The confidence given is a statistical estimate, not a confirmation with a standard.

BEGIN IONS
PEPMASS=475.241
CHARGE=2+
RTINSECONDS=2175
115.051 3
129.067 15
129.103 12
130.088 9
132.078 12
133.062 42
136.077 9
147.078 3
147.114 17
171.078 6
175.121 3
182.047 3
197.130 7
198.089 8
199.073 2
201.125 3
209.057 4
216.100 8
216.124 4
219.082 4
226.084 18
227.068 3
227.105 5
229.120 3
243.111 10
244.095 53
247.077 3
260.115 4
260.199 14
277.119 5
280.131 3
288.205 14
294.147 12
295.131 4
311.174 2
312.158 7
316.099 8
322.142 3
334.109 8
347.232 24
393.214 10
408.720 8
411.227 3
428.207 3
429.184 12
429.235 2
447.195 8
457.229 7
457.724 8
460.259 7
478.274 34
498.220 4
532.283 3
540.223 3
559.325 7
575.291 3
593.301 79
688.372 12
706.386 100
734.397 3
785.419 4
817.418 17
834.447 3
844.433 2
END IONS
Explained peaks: 147.114 is y1+, 260.199 is y2+, 347.232 is y3+, 478.274 is y4+, 593.301 is y5+, 706.386 is y6+, 834.447 is y7+, 244.095 is b2+, 129.103 is y1-H2O+, 130.088 is y1-NH3+, 460.259 is y4-H2O+, 575.291 is y5-H2O+, 688.372 is y6-H2O+, 817.418 is y7-NH3+, 408.720 is y7-H2O++, 226.084 is b2-H2O+, 227.068 is b2-NH3+, 216.100 is a2+, 201.125 is int SL, 219.082 is int MS, 229.120 is int ID, 247.077 is int DM, 316.099 is int DMS-H2O, 334.109 is int DMS, 447.195 is int IDMS
Match: N(deam)QIDMSLK
Reliability: 95%
Not ruled out: none
PTMs: deamidation on N1
Calculated monoisotopic mass: 948.4586 Da
Share of listed intensity explained: 64%
Organism: Homo sapiens
Precursor neutral mass: 948.467 Da
Order not shown by the fragments: none

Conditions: Species of origin: Homo sapiens. Cleavage enzyme: trypsin. Fragmented using HCD.